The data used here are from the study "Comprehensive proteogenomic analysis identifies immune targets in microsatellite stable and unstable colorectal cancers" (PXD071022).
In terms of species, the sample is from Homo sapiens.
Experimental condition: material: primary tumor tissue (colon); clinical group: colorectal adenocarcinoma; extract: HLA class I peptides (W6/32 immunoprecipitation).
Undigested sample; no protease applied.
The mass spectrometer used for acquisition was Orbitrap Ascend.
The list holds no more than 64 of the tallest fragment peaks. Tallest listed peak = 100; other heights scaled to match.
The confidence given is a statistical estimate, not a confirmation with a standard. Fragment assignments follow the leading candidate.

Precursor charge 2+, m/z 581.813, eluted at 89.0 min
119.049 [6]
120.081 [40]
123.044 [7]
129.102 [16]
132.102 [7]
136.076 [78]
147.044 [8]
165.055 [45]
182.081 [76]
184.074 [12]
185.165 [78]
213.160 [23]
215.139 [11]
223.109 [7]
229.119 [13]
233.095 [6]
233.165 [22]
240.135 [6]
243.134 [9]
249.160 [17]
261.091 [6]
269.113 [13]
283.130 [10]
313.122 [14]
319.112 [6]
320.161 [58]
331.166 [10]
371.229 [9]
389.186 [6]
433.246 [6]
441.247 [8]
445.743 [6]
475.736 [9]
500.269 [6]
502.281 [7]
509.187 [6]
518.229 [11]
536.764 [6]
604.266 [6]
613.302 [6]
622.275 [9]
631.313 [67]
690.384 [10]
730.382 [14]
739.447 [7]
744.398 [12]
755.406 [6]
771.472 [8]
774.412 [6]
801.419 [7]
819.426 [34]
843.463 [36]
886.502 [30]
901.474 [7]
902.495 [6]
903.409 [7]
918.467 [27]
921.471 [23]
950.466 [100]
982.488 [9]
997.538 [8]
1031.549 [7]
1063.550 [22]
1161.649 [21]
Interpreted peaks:
950.466 → y8
185.165 → a2
320.161 → y3
120.081 → immonium F
843.463 → b7
819.426 → y7
213.160 → b2
1063.550 → y9
730.382 → b6
518.229 → int MEKE
690.384 → y6
371.229 → int KEL
475.736 → y8(2+)
997.538 → b9
801.419 → y7-18
223.109 → y2
433.246 → y4
500.269 → int EKEL
389.186 → int MEK
Assignment: VLMEKELPGF (very high)
PTMs: none; Backbone bonds with an ion: 8 of 9; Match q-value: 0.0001; From protein: Protein S100-P (S100P, P25815); Precursor neutral mass: 1161.611 Da; Order not shown by the fragments: K5-E6